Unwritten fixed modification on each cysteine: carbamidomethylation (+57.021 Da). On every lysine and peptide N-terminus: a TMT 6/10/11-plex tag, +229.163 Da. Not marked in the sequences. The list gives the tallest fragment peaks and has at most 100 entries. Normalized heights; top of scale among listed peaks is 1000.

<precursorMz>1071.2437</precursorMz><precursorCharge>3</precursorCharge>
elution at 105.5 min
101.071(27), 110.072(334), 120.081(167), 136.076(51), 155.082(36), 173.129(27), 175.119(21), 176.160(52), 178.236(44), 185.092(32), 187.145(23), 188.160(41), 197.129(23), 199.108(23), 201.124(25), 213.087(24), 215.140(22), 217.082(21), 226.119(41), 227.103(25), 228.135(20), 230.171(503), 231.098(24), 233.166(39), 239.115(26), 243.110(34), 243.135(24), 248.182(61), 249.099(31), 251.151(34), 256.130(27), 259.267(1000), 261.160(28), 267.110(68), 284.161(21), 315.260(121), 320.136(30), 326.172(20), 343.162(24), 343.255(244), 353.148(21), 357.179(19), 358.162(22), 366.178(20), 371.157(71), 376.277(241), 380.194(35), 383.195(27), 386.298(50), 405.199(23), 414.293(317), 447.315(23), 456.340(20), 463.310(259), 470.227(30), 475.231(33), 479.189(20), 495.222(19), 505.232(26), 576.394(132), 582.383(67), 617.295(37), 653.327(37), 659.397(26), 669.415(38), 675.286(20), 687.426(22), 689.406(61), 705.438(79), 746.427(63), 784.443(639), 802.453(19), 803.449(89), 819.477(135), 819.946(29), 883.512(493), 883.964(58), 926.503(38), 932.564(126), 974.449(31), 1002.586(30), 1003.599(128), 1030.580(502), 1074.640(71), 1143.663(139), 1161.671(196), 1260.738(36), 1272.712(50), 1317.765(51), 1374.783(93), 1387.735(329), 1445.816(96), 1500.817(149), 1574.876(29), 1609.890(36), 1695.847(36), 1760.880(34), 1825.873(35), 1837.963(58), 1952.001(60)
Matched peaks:
376.277: y(1)
463.310: y(2)
576.394: y(3)
705.438: y(4)
819.477: y(5)
932.564: y(6)
1003.599: y(7)
1074.640: y(8)
1161.671: y(9)
1260.738: y(10)
1317.765: y(11)
1374.783: y(12)
1445.816: y(13)
1574.876: y(14)
343.255: b(1)
414.293: b(2)
582.383: b(4)
669.415: b(5)
784.443: b(6)
883.512: b(7)
1030.580: b(8)
1143.663: b(9)
1272.712: b(10)
1387.735: b(11)
1500.817: b(12)
883.964: b(14)^2
1837.963: b(15)
1952.001: b(17)
687.426: y(4)-H2O
802.453: y(5)-NH3
315.260: a(1)
386.298: a(2)
1002.586: a(8)
173.129: internal-LS-CO
201.124: internal-LS
215.140: internal-IE-CO
228.135: internal-LN
233.166: internal-FI-CO
239.115: internal-HE-CO
243.135: internal-IE
249.099: internal-HE-H2O
251.151: internal-LH
256.130: internal-PAS
261.160: internal-FI
267.110: internal-HE
357.179: internal-LNE
358.162: internal-IED
366.178: internal-DLH
371.157: internal-PASD
380.194: internal-LHE
470.227: internal-PASDV
495.222: internal-EDLH
505.232: internal-FIED
617.295: internal-PASDVF
110.072: immonium H
120.081: immonium F
230.171: tag ion
Proposed peptide: LAPASDVFIEDLHEAGGVSAALNELSK
Match probability: 99%
Mods: only the fixed ones
Formula: C137[13C]8H233N33[15N]2O46
Calculated mass: 3210.7178 Da
Precursor error: -2.7 ppm
Explained intensity: 74%
Bond coverage: 25 of 26
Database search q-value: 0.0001
Species: Bacillus subtilis
Measured neutral mass: 3210.709 Da
Residues the ladder does not order: P3-A4

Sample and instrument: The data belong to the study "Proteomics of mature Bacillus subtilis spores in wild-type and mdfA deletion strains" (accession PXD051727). Sample origin: Bacillus subtilis PY79. Digestion enzyme: trypsin. Tandem mass spectra were obtained on Orbitrap Fusion.